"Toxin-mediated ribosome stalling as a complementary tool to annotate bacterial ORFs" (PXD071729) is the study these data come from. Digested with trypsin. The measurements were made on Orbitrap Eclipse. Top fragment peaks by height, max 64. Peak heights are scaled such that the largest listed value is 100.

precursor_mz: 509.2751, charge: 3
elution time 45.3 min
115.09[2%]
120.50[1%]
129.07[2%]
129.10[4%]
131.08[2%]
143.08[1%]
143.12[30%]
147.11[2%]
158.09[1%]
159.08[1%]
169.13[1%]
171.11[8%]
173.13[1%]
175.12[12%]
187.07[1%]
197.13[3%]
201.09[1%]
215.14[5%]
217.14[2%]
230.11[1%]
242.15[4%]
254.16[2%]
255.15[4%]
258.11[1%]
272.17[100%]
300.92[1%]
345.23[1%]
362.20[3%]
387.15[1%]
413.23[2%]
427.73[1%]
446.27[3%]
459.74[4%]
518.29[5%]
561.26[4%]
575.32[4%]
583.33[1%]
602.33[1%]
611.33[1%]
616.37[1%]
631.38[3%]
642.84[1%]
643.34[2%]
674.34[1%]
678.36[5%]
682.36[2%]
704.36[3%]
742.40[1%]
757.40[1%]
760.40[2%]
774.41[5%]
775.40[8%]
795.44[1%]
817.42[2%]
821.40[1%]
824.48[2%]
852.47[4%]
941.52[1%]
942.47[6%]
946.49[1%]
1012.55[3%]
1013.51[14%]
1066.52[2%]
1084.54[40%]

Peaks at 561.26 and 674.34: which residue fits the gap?
The separation is 113.08, consistent with leucine or isoleucine (L/I) at residue mass 113.08.

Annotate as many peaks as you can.
y(1) +R	175.12
y(2) +P	272.17
y(5) +SSD	561.26
y(6) +L	674.34
y(12)^2+	642.84
y(13)^2+ +A	678.36
b(2) +GL	171.11
b(3) +A	242.15
b(6) +ANR	583.33
b(9) +PTA	852.47
y(1)-17	158.09
y(2)-18	254.16
y(2)-17	255.15
a(2)	143.12
a(9)	824.48
internal AA-28	115.09
internal AA	143.08
internal SSDP	387.15
internal AANR	413.23
y(12)^2+ isotope	643.34

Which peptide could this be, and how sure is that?
GLAANRPTALSSDPR
Conf.: secure

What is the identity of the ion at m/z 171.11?
m/z 171.11 is labelled b(2), which refers to the first 2 residues (GL), charge 1+.

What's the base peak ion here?
You are looking at y(2) at m/z 272.17, which corresponds to the last 2 residues (PR), charge 1+.

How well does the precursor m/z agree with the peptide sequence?
Against the calculated m/z of 509.2742, the error is +1.7 ppm.